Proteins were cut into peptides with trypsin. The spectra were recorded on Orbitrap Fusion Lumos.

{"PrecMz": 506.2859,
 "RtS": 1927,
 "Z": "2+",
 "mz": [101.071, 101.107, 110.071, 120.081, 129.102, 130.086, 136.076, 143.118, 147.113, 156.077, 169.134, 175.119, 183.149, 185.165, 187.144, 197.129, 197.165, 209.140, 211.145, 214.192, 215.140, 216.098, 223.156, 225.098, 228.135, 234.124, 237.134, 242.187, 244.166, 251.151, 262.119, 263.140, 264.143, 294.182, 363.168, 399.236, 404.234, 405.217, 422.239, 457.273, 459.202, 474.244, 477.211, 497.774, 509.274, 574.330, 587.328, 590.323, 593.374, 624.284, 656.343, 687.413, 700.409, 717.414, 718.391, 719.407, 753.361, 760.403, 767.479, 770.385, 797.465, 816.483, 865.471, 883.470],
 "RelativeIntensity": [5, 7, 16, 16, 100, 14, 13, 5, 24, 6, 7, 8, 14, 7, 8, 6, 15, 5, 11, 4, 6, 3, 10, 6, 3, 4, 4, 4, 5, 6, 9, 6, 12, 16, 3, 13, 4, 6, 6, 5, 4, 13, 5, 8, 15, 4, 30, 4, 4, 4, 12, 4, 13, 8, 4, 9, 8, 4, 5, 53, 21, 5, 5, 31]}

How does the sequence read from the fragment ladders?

The precursor, m/z 506.2859 with charge state 2+, has neutral mass 1010.557 Da.

y ladder, read from the C-terminal end, beginning with water plus a proton (19.018):
y1 147.113: +128.095 = K
y2 294.182: +147.069 = F
y3 422.239: +128.057 = Q
y4 509.274: +87.035 = S
y5 656.343: +147.069 = F
y6 770.385: +114.042 = N
y7 883.470: +113.085 = L/I
Step from the last y ion to MH+: 128.09 = K

Here is the b series, read from the N-terminus and starting from a proton (1.007):
b2 242.187: +241.180 = a gap that could be K + L/I
b? 718.391: +476.204 = residues left unassigned
(MH+ - H2O) less the final b ion: 275.16 = a gap that could be F + K

The peptide that matches is KINFSQFK, with a calculated mass of 1010.555 Da. Telling L from I takes more than these masses.

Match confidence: 99%
Peak labels:
  147.113 y(1)
  294.182 y(2)
  422.239 y(3)
  509.274 y(4)
  656.343 y(5)
  770.385 y(6)
  883.470 y(7)
  242.187 b(2)
  718.391 b(6)
  129.102 y(1)-H2O
  130.086 y(1)-NH3
  405.217 y(3)-NH3
  753.361 y(6)-NH3
  101.107 a(1)
  214.192 a(2)
  497.774 precursor-NH3++
  363.168 internal FSQ
  477.211 internal NFSQ
  101.071 immonium Q
  120.081 immonium F